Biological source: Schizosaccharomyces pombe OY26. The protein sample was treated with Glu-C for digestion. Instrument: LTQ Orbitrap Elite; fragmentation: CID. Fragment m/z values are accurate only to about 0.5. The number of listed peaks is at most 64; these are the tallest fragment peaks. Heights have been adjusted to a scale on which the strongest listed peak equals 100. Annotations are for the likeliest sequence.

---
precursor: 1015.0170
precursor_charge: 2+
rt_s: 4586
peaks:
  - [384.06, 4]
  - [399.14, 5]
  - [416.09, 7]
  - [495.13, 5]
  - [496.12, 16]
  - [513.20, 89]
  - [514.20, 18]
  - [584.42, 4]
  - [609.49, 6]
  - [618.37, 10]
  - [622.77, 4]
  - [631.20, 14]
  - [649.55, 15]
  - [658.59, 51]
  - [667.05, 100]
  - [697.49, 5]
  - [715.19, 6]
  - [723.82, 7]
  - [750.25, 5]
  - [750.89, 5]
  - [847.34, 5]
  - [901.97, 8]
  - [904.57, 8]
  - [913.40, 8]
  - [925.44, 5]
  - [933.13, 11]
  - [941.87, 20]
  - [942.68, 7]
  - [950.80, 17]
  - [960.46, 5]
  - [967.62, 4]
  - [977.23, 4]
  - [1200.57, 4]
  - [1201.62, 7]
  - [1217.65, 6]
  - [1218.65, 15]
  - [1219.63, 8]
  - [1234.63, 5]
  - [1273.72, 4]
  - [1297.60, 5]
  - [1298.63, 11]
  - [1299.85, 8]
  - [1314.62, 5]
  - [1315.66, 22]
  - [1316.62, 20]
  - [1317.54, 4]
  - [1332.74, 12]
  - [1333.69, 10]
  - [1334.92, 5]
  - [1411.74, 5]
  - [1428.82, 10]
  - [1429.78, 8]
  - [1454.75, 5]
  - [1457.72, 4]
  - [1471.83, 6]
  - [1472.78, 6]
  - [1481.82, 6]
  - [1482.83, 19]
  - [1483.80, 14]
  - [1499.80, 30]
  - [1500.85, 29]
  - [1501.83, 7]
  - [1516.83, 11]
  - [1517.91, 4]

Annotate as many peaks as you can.
y4 416.09, y5 513.20, y6 584.42, y7 697.49, y11 1218.65, b7 967.62, b9 1217.65, b10 1332.74, b10^2+ 667.05, b12 1516.83, y4-NH3 399.14, y5-H2O 495.13, y5-NH3 496.12, y11-NH3 1201.62, b10-H2O 1314.62, b10-NH3 1315.66, b11-NH3 1428.82, b12-NH3 1499.80, b16^2+ or y16-H2O^2+ 941.87, b7-NH3 or y16^2+ 950.80, y5 isotope 514.20, y11 isotope 1219.63, b10-NH3 isotope 1316.62, b10 isotope 1333.69, b11-NH3 isotope 1429.78, b12-NH3 isotope 1500.85, b12 isotope 1517.91

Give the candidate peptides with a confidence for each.
QVQIWRRSYDIAPPNGE (confident, 99%)

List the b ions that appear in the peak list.
b7, b9, b10 and b12.

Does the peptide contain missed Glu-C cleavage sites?
No missed sites.

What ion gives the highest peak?
Ion: b10^2+. m/z: 667.05. Corresponds to the first 10 residues (QVQIWRRSYD), charge 2+.

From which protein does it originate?
Phosphoglycerate mutase (gpm1, P36623), residues 115 to 131.